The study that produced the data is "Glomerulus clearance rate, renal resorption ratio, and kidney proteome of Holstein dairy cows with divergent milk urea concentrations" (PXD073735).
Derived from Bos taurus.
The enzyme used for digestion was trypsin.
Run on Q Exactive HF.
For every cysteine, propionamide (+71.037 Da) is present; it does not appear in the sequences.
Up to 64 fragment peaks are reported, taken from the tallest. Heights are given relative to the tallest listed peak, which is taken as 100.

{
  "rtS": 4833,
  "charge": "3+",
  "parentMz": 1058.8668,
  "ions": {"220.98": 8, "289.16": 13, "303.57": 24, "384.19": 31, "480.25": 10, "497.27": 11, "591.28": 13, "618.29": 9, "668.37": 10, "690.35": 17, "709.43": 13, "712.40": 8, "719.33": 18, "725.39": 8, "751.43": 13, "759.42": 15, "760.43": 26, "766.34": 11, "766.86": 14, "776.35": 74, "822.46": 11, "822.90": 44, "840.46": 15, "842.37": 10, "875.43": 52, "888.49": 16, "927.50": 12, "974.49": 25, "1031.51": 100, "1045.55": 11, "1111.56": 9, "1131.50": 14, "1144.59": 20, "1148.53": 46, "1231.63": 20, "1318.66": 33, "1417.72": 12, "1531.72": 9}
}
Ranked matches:
1. SGLAM[+31.9898]VVNGSAEPSAQLLVSSIGVVGTAEENR (40%)
2. something else (60%)
Peak assignments:
289.16  y2 +NR
618.29  y5 +AEE
719.33  y6 +T
776.35  y7 +G
875.43  y8 +V
974.49  y9 +V
1031.51  y10 +G
1144.59  y11 +I
1231.63  y12 +S
1318.66  y13 +S
1417.72  y14 +V
822.46  y16^2 +LL
591.28  b6
690.35  b7 +V
1148.53  b12
1531.72  b16
1131.50  b12-NH3
384.19  internal PSAQ
497.27  internal PSAQL